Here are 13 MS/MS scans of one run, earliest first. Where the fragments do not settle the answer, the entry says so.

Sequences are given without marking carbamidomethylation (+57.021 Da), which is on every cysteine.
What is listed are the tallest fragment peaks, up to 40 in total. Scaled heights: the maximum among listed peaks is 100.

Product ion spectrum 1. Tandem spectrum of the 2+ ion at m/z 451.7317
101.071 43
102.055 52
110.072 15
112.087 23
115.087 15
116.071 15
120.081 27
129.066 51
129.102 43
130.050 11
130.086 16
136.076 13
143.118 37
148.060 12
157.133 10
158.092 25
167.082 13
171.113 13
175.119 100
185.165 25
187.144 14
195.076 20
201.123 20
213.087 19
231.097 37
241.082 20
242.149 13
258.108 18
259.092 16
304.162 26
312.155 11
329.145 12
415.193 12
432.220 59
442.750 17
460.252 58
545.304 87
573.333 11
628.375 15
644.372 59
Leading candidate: EEVLQER - confident
Elemental formula: C37H63N11O15 | Error: -1.8 ppm | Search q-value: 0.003 | Neutral mass: 901.449 Da
Labelled peaks:
175.119 y1
545.304 y4
644.372 y5
432.220 y3
102.055 a1
101.071 imm(Q)
231.097 a2
304.162 y2
158.092 y1-NH3
112.087 imm(R-NH3)
241.082 b2-H2O
258.108 internal-QE
259.092 b2
242.149 internal-LQ
415.193 y3-NH3

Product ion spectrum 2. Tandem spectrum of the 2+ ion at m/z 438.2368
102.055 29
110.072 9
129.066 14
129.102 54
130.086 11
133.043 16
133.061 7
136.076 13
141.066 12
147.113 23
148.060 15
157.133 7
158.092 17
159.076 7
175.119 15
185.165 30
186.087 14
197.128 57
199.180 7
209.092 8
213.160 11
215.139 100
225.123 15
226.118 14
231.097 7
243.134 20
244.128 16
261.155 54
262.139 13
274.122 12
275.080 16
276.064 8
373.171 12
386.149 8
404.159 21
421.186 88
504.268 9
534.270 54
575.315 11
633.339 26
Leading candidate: ELVICNK - confident
Elemental formula: C37H66N10O12S | Error: +0.9 ppm | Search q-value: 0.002 | Neutral mass: 874.459 Da
Labelled peaks:
215.139 a2
421.186 y3
534.270 y4
129.102 y1-H2O
261.155 y2
185.165 internal-LV-CO
102.055 a1
633.339 y5
147.113 y1
404.159 y3-NH3
243.134 b2
244.128 y2-NH3
133.043 imm(C(cam))
275.080 internal-CN
225.123 b2-H2O
274.122 internal-IC
213.160 internal-LV
130.086 y1-NH3

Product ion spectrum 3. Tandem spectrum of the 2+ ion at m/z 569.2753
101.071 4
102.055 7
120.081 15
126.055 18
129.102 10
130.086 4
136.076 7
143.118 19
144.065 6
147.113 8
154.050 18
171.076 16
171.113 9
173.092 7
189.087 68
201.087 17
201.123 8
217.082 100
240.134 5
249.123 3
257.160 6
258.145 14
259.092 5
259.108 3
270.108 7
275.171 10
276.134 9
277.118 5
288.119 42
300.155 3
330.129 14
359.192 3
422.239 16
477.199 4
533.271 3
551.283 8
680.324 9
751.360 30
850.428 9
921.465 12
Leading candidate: SEAVAEEFQK - confident
Elemental formula: C49H76N12O19 | Error: +0.9 ppm | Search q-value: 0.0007 | Neutral mass: 1136.536 Da
Labelled peaks:
217.082 b2
189.087 a2
288.119 b3
751.360 y6
143.118 internal-AV-CO
201.087 internal-EA
422.239 y3
120.081 imm(F)
330.129 internal-AEE
258.145 y2-NH3
921.465 y8
129.102 y1-H2O
275.171 y2
171.113 internal-AV
850.428 y7
276.134 internal-FQ
680.324 y5
551.283 y4
147.113 y1
270.108 b3-H2O
102.055 imm(E)
173.092 internal-EA-CO
257.160 y2-H2O
277.118 internal-EF
259.092 internal-EE
101.071 imm(Q)
130.086 y1-NH3
477.199 internal-AEEF
249.123 internal-EF-CO
259.108 internal-EF-H2O
300.155 internal-EAV
533.271 y4-H2O

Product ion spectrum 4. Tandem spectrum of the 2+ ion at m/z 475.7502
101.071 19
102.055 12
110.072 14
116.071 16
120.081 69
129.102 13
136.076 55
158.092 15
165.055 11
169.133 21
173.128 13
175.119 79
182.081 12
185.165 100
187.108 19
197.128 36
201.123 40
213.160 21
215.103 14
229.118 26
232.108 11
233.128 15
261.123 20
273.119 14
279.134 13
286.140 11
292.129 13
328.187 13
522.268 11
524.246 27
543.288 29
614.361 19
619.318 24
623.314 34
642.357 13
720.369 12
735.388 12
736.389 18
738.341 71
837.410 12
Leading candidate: LVDVAYDR - confident
Elemental formula: C42H67N11O14 | Error: -1.1 ppm | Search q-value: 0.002 | Neutral mass: 949.486 Da
Labelled peaks:
185.165 a2
175.119 y1
738.341 y6
136.076 imm(Y)
623.314 y5
524.246 y4
213.160 b2
187.108 internal-VD-CO
158.092 y1-NH3
215.103 internal-VD
273.119 y2-NH3
328.187 b3
837.410 y7
286.140 internal-DVA

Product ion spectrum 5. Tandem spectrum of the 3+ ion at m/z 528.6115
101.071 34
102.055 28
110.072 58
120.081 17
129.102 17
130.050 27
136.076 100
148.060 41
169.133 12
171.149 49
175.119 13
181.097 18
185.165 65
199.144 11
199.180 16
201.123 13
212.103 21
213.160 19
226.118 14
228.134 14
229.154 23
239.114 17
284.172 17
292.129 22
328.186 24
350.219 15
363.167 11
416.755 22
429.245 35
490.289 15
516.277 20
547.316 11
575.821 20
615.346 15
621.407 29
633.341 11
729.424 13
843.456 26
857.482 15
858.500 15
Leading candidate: unknown
Neutral mass: 1582.813 Da

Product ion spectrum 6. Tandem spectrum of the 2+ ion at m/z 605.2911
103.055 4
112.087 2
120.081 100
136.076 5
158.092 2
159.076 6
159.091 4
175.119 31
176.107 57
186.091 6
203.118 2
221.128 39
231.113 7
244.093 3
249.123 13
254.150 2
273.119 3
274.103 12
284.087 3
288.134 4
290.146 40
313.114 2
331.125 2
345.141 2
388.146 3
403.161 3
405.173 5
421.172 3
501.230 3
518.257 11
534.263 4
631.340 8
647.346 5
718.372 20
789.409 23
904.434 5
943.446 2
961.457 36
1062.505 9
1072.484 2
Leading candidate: FTGDASILDDR - confident
Elemental formula: C51H80N14O20 | Error: +0.3 ppm | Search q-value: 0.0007 | Neutral mass: 1208.568 Da
Labelled peaks:
120.081 imm(F)
290.146 y2
221.128 a2
961.457 y9
175.119 y1
789.409 y7
718.372 y6
249.123 b2
274.103 internal-TGD
518.257 y4
1062.505 y10
631.340 y5
231.113 b2-H2O
159.076 internal-TG
405.173 y3
904.434 y8
288.134 b3-H2O
403.161 b4-H2O
273.119 y2-NH3
421.172 b4
244.093 internal-GDA
501.230 y4-NH3
388.146 y3-NH3
345.141 internal-TGDA
158.092 y1-NH3
943.446 y9-H2O
331.125 internal-GDAS
112.087 imm(R-NH3)

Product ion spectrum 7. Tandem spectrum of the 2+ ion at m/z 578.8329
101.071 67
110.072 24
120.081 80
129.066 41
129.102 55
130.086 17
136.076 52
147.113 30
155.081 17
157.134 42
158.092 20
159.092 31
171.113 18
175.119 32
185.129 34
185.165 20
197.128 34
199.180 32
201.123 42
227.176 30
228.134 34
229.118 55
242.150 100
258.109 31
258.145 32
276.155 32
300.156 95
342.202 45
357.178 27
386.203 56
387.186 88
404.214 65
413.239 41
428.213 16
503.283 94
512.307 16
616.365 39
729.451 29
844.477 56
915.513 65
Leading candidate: GAIADLLVQEK - confident
Elemental formula: C51H89N13O17 | Error: +1.1 ppm | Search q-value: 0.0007 | Neutral mass: 1155.651 Da
Labelled peaks:
242.150 b3
300.156 internal-IAD
503.283 y4
387.186 y3-NH3
101.071 a2
915.513 y8
404.214 y3
386.203 y3-H2O
844.477 y7
229.118 internal-DL
129.102 y1-H2O
342.202 internal-DLL
201.123 internal-DL-CO
157.134 internal-AI-CO
129.066 b2
413.239 internal-IADL
616.365 y5
185.129 internal-AI
228.134 internal-VQ
258.145 y2-H2O
276.155 y2
199.180 internal-LL-CO
258.109 internal-QE
227.176 internal-LL
147.113 y1
729.451 y6
357.178 internal-VQE
130.086 y1-NH3
428.213 b5

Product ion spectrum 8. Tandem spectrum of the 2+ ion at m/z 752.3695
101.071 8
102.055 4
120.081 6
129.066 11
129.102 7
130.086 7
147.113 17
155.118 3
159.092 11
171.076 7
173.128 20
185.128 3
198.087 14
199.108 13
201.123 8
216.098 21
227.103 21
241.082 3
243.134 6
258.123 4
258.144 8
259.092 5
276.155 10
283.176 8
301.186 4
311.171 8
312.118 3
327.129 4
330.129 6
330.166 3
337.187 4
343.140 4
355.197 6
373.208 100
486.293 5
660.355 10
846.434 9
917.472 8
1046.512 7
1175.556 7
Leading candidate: GASLEEAWSSIPEK - confident
Elemental formula: C66H102N16O24 | Error: -0.6 ppm | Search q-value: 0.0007 | Neutral mass: 1502.724 Da
Labelled peaks:
373.208 y3
216.098 b3
227.103 internal-PE
173.128 internal-SL-CO
147.113 y1
198.087 b3-H2O
199.108 internal-PE-CO
129.066 b2
159.092 imm(W)
660.355 y6
276.155 y2
846.434 y7
201.123 internal-SL
311.171 b4-H2O
101.071 a2
917.472 y8
258.144 y2-H2O
1175.556 y10
130.086 y1-NH3
129.102 y1-H2O
1046.512 y9
355.197 y3-H2O
330.129 internal-EEA
243.134 internal-LE
486.293 y4
259.092 internal-EE
258.123 internal-AW
102.055 imm(E)
241.082 internal-EE-H2O
312.118 internal-EEA-H2O
330.166 internal-SLE

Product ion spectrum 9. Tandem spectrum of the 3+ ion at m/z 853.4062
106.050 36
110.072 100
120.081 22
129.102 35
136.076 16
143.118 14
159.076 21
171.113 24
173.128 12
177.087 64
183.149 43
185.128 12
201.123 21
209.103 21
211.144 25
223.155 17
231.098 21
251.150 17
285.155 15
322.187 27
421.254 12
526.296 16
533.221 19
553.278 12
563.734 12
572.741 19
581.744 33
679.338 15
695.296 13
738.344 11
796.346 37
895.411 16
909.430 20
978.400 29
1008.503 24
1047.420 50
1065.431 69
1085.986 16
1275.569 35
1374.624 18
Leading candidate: KADGTSSTDDSPIVTEEDIAHIVAS - fairly confident
Elemental formula: C106H172N28O45 | Error: -2.5 ppm | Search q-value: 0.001 | Neutral mass: 2557.197 Da
Labelled peaks:
110.072 imm(H)
1065.431 b11
177.087 y2
1047.420 b11-H2O
183.149 internal-PI-CO
106.050 y1
1275.569 b13
581.744 b12++
978.400 b10
322.187 internal-IAH
211.144 internal-PI
171.113 internal-VA
159.076 y2-H2O
209.103 internal-AH
201.123 internal-VT
231.098 internal-TE
533.221 b11++
572.741 b12-H2O++
1374.624 b14
223.155 internal-HI-CO
251.150 internal-HI
526.296 y5
143.118 internal-VA-CO
421.254 internal-AHIV
185.128 internal-IA
173.128 internal-VT-CO
738.344 b15++

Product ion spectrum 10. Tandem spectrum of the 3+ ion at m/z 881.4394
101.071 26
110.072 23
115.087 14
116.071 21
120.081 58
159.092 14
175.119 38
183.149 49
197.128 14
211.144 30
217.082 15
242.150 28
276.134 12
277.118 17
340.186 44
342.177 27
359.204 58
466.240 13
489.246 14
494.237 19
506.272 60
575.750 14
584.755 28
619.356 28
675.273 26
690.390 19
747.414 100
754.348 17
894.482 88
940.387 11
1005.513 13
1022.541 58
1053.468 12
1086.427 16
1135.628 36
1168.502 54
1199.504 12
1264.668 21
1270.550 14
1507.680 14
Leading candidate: LDQHPYGAGNDPLEIQFGAIFPSR - confident
Elemental formula: C120H176N32O36 | Error: +1.5 ppm | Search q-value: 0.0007 | Neutral mass: 2641.296 Da
Labelled peaks:
747.414 y7
894.482 y8
506.272 y4
1022.541 y9
359.204 y3
120.081 imm(F)
1168.502 b11
183.149 internal-PL-CO
340.186 internal-PLE
175.119 y1
1135.628 y10
211.144 internal-PL
242.150 internal-IQ
584.755 b11++
619.356 y5
342.177 y3-NH3
101.071 imm(Q)
110.072 imm(H)
1264.668 y11
690.390 y6
494.237 b4
754.348 b6
1507.680 b14
489.246 y4-NH3
575.750 b11-H2O++
466.240 a4
1005.513 y9-NH3
276.134 internal-QF
1053.468 b10

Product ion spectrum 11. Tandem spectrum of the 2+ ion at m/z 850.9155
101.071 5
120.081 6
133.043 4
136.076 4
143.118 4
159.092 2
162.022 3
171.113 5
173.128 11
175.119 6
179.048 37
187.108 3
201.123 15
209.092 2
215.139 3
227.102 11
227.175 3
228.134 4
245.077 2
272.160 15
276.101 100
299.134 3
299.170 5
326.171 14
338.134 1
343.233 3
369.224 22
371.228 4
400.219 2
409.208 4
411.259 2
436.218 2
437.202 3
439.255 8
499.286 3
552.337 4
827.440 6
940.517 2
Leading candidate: TVAVQPEVILMDEPC - leaning
Neutral mass: 1699.816 Da
Labelled peaks:
276.101 y2
179.048 y1
201.123 b2
272.160 b3
326.171 internal-PEV
173.128 a2
227.102 internal-PE
439.255 internal-PEVI
171.113 internal-VA
101.071 imm(Q)
299.170 internal-AVQ
143.118 internal-VA-CO
133.043 imm(C(cam))
228.134 internal-VQ
552.337 internal-PEVIL
371.228 b4
343.233 a4
499.286 b5
227.175 internal-IL
209.092 internal-PE-H2O
245.077 internal-DE

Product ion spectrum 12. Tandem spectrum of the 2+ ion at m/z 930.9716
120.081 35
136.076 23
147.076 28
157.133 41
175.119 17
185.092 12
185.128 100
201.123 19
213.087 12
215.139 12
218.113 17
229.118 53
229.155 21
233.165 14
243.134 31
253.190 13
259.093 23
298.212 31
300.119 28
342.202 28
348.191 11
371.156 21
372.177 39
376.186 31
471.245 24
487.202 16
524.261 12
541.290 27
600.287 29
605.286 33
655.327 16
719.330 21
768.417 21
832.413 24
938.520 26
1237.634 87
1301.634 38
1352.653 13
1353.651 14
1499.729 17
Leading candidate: LAIFDPSDAVLNPM(ox)WR - fairly confident
Elemental formula: C85H129N21O24S | Error: +2.5 ppm | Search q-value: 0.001 | Neutral mass: 1859.929 Da
Labelled peaks:
185.128 b2
1237.634 y11-CH4SO
157.133 a2
1301.634 y11
120.081 imm(F)
605.286 y4
376.186 internal-IFD
298.212 b3
300.119 internal-DPS
541.290 y4-CH4SO
938.520 y8-CH4SO
832.413 y6
371.156 internal-PSDA
768.417 y6-CH4SO
719.330 y5
175.119 y1
1499.729 y13-CH4SO
655.327 y5-CH4SO
1353.651 y12-CH4SO isotope
1352.653 y12-CH4SO

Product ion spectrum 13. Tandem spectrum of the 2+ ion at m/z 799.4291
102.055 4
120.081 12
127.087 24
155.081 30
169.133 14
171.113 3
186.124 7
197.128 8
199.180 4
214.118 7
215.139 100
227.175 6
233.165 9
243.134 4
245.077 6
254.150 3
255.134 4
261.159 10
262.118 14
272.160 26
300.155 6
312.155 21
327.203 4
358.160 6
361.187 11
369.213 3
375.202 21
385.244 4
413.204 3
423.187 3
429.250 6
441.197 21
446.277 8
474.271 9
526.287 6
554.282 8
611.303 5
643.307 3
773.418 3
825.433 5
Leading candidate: IFNVLGEPVDELGPV - confident
Elemental formula: C74H116N16O23 | Error: +2.3 ppm | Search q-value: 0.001 | Neutral mass: 1596.844 Da
Labelled peaks:
215.139 y2
155.081 internal-GP
272.160 y3
127.087 internal-GP-CO
441.197 internal-EPVD
375.202 b3
312.155 internal-PVD
262.118 internal-FN
120.081 imm(F)
361.187 internal-FNV
261.159 b2
233.165 a2
474.271 b4
446.277 a4
554.282 internal-PVDEL
197.128 y2-H2O
214.118 internal-NV
186.124 internal-NV-CO
358.160 internal-DEL
245.077 internal-DE
300.155 internal-LGE
825.433 y8
611.303 y6-H2O
385.244 y4
327.203 internal-NVL
102.055 imm(E)
243.134 internal-EL
773.418 b7
171.113 internal-LG
254.150 y3-H2O

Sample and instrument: The sample material stems from Synechococcus elongatus PCC 7942 = FACHB-805. The study examines how thylakoid membranes and photosynthetic complexes are formed in the cyanobacterium Synechococcus elongatus PCC 7942. Thylakoid biogenesis was modulated by light: cultures were grown 14 days under growth light or high light, then the high-light culture was moved to low light for 5 days. Thylakoid membrane proteomes were compared across these stages by label-free quantification. Experimental condition: strain: PCC 7942; material: isolated thylakoid membranes; genotype: wild type; medium: BG11; treatment: growth light (40 µmol photons m-2 s-1); time: 14 days. The peptides come from proteins digested with trypsin. Acquisition was done on Q Exactive.